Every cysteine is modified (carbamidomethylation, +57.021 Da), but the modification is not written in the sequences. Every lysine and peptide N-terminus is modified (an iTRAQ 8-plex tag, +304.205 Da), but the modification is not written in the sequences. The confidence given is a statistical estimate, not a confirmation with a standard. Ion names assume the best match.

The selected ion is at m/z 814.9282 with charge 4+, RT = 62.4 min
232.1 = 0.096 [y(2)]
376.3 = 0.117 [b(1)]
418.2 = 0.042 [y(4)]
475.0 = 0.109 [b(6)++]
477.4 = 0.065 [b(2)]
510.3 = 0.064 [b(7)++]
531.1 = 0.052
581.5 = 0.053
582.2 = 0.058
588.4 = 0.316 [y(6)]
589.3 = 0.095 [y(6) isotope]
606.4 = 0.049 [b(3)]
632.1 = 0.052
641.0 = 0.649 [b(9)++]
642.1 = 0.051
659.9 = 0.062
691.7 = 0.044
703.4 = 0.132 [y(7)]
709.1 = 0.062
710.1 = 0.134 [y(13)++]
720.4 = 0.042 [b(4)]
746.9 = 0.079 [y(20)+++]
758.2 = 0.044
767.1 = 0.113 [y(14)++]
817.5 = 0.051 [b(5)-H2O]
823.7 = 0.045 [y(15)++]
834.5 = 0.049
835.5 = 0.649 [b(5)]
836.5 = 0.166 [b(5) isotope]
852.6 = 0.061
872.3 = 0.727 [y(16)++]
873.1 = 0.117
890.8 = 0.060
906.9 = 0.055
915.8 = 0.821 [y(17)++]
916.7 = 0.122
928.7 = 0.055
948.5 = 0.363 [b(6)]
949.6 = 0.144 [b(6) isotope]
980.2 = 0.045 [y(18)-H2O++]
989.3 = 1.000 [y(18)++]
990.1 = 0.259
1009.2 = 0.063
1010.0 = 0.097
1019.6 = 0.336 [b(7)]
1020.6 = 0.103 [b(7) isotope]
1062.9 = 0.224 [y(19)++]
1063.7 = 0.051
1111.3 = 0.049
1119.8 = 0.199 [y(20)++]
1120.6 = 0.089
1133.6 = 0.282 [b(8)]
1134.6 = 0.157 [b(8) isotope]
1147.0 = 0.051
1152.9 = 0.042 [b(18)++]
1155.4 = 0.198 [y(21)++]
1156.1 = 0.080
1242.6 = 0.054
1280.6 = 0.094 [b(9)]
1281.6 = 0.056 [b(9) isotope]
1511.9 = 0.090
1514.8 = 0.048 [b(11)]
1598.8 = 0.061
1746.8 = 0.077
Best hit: ATENDIANFFSPLNPIRVHIDIGADGR
Assignment confidence: 99%
Modifications: only the fixed ones | Mass error: -3.3 ppm | Cleavages seen: 19 of 26 | Precursor neutral mass: 3255.684 Da | Order not shown by the fragments: P15-V18, H19-I20, I22-G23, A24-D25, G26-R27

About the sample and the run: Origin (species): Rattus rattus. Recorded for this sample: material: INS-1E insulinoma cells; strain: INS-1E. Protein digestion was performed with trypsin. Fragmentation was carried out by CID, with LTQ Orbitrap Velos as the instrument. The fragment scans are low resolution (about ±0.5 m/z).